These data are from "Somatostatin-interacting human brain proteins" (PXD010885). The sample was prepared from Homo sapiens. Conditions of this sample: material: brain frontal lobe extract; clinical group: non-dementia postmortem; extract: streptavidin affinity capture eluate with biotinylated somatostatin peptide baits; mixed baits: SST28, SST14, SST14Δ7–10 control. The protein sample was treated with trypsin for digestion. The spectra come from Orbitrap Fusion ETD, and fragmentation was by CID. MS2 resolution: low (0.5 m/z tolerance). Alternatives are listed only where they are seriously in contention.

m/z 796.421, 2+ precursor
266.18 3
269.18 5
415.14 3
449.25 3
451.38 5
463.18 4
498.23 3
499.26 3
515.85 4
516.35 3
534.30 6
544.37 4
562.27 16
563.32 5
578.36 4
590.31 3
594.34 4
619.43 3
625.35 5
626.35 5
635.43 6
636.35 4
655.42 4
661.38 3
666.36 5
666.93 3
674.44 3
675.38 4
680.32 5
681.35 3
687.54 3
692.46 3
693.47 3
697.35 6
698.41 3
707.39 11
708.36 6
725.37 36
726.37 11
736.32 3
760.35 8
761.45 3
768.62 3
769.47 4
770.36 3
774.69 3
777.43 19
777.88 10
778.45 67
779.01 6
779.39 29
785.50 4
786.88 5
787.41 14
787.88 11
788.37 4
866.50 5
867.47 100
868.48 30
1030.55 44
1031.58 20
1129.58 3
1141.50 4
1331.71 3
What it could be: {"FLSDVYPDGFK[iTRAQ8plex]": 0.99}
PTMs: an iTRAQ 8-plex tag on K11
Elemental formula: C69[13C]7H110N15[15N]O21
Calculated mass: 1590.8237 Da
Cleavages seen: 6 of 10
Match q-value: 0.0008
Source protein: Propionyl-CoA carboxylase alpha chain, mitochondrial (PCCA, P05165)
Position in protein: 503-513
Protein's organism: Homo sapiens
Observed mass: 1590.827 Da
Order taken from the database: F1-L2, S3-D4, P7-D8, G9-F10
Peak labels: 867.47: y5; 1030.55: y6; 725.37: b6; 868.48: y5 isotope; 1031.58: y6 isotope; 562.27: b5; 787.41: prec-H2O 2+; 726.37: b6 isotope; 707.39: b6-H2O; 708.36: b6-H2O isotope; 534.30: a5; 697.35: a6; 666.36: y9 2+; 451.38: y1; 563.32: b5 isotope; 1141.50: b10; 655.42: y3; 463.18: b4; 515.85: y6 2+; 544.37: b5-H2O; 1129.58: y7; 1331.71: y9